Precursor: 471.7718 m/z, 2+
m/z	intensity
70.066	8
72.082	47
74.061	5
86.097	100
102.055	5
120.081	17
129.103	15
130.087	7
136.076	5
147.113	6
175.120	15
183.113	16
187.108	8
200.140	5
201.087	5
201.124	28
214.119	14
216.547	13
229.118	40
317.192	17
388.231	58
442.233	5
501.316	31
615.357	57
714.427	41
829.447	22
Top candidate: IDVNIAAAR (secure, 99%)
Modifications: none
Calculated mass: 941.5294 Da
Share of listed intensity explained: 81%
Fragment annotation:
175.120: y_1
317.192: y_3
388.231: y_4
501.316: y_5
615.357: y_6
714.427: y_7
829.447: y_8
229.118: b_2
442.233: b_4
201.124: a_2
214.119: int(VN)
72.082: V immonium
86.097: L/I immonium

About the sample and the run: Proteins were digested with trypsin. Acquired on Q Exactive HF.